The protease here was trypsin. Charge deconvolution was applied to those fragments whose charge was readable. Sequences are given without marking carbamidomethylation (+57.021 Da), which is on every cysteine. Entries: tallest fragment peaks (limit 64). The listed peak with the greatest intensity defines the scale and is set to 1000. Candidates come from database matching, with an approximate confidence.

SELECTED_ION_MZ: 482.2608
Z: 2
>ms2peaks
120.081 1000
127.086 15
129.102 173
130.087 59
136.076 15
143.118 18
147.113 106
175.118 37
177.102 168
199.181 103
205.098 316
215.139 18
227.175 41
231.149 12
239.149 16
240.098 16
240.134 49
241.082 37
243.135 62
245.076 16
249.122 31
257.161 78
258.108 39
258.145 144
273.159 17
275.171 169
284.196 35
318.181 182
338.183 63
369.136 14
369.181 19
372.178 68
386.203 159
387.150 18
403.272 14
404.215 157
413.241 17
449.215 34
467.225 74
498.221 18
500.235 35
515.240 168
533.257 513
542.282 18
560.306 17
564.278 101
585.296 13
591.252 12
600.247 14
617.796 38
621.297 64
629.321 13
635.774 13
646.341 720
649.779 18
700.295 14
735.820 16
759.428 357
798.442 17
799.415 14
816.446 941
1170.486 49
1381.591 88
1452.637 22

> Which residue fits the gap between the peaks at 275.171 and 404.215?
The separation is 129.044, consistent with glutamate (E) at residue mass 129.043.

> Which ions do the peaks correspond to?
120.08: immonium F, 129.10: y1-H2O, 130.09: y1-NH3, 147.11: y1, 177.10: a2, 199.18: LI-CO internal, 205.10: b2, 215.14: IE-CO internal, 227.18: LI internal, 240.10: EQ-H2O internal, 243.14: IE internal, 257.16: y2-H2O, 258.11: EQ internal, 258.15: y2-NH3, 275.17: y2, 284.20: GLI internal, 318.18: b3, 372.18: IEE internal, 386.20: y3-H2O, 387.15: EEQ internal, 404.22: y3, 413.24: GLIE internal, 500.24: IEEQ internal, 533.26: y4, 560.31: b5, 629.32: y5-NH3, 646.34: y5, 759.43: y6, 798.44: y7-H2O, 799.42: y7-NH3, 816.45: y7

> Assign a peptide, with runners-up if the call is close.
FGLIEEQK
P(correct): 99%
Alternative assignments: none found

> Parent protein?
Prolactin regulatory element-binding protein (LOC113501550, A0A7E5WDP1, Trichoplusia ni), residues 263 to 270.